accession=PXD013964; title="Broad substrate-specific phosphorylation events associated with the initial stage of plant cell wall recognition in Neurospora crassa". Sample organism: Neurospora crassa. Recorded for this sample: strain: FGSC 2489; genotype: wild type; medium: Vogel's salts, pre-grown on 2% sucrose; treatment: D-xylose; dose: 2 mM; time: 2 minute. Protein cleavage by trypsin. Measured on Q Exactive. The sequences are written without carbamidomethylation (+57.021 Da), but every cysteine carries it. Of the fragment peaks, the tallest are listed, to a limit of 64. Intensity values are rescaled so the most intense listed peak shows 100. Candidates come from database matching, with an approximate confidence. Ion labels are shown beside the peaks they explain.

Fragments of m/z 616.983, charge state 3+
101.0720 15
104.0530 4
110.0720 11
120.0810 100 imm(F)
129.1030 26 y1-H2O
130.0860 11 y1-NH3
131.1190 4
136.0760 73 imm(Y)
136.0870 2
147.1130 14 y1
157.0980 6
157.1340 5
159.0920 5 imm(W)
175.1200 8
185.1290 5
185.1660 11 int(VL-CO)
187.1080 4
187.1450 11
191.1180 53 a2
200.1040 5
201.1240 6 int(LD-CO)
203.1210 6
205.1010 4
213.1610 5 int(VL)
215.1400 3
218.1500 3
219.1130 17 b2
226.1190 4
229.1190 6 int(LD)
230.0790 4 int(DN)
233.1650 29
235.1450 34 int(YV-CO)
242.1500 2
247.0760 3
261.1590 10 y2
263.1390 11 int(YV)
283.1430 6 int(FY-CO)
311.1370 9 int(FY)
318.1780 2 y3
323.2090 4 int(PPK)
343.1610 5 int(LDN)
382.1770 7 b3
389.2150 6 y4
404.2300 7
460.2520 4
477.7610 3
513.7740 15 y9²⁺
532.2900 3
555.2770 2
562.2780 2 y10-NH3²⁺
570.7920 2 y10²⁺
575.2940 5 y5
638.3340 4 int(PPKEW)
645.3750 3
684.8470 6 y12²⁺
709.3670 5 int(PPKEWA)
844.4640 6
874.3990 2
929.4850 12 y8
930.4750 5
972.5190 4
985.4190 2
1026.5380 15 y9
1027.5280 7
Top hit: AFYVLDNPPKEWAGNK
P(correct): 0.99
Modified residues: none
Chemical formula: C87H125N21O24
Matched intensity: 73%
Cleavages seen: 11 of 15
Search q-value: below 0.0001
Protein's organism: Neurospora crassa
Residues the ladder does not order: A1-F2, L5-D6, P9-E11